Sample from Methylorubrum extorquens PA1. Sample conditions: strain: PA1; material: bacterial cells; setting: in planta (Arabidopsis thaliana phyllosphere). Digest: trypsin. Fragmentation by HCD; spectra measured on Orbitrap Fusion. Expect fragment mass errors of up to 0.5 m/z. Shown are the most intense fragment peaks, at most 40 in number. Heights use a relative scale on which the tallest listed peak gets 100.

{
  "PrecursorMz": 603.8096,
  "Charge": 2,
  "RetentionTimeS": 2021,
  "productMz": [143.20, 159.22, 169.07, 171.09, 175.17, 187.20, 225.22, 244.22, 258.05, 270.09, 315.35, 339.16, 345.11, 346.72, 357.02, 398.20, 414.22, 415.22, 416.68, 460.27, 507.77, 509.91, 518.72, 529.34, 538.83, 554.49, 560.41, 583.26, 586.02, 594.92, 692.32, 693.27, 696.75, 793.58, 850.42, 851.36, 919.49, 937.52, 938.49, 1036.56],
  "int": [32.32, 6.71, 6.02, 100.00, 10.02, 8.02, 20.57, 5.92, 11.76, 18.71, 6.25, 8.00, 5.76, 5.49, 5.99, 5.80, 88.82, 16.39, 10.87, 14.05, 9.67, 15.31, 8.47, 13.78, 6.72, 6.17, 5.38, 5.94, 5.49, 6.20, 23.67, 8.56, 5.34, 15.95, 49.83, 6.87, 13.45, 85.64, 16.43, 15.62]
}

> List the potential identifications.
VAVSGTYDPAAR
Estimated probability: 99%
Next best: none

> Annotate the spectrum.
171.09 → b2
414.22 → y4 or b5
937.52 → y9
850.42 → y8
143.20 → a2
692.32 → y6
270.09 → b3
938.49 → y9 13C
793.58 → y7 or b8
1036.56 → y10
509.91 → y10-H2O^2
460.27 → y9-H2O^2
529.34 → y5
919.49 → y9-H2O
175.17 → y1
693.27 → y6 13C
518.72 → y10^2
339.16 → b4-H2O
851.36 → y8 13C
594.92 → parent-H2O^2
554.49 → y11^2
357.02 → b4
346.72 → y6^2

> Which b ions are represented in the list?
b2, b3 and b4.

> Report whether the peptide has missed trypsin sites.
Zero.